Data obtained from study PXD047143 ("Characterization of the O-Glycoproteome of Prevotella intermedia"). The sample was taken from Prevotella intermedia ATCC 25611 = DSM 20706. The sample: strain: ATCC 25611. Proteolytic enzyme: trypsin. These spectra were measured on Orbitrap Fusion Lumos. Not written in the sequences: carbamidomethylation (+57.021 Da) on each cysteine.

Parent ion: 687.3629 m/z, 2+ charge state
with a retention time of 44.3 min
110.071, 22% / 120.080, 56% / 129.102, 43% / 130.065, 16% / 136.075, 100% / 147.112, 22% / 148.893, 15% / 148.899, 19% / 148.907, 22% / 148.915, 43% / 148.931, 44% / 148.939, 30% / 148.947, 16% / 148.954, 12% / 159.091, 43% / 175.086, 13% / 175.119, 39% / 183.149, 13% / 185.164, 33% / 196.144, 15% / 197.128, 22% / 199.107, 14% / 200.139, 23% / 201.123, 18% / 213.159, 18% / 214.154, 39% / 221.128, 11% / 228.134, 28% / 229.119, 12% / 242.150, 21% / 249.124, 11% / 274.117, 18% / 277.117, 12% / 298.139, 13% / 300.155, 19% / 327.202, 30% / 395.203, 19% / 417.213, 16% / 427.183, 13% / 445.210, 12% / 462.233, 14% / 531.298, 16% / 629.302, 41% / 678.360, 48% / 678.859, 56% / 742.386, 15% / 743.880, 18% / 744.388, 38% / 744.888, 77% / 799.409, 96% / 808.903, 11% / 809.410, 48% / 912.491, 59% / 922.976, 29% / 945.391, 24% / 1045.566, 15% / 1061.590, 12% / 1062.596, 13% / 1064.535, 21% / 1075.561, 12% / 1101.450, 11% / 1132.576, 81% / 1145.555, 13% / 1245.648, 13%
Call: QLGYLGLGYAYR (confident, 99%)
Modifications: none
Elemental formula: C65H96N16O17
Residues whose order the peaks leave open: G8-Y11
Matched peaks: imm. Y = 136.075; y7 = 799.409; y10 = 1132.576; y8 = 912.491; precursor-H2O²⁺ M+1 = 678.859; precursor-H2O²⁺ = 678.360; y5 = 629.302; a2 = 214.154; y1 = 175.119; int(GLG) = 228.134; b2 = 242.150; y6 = 742.386; b4 = 462.233; y11 = 1245.648; b4-NH3 = 445.210; y9 = 1075.561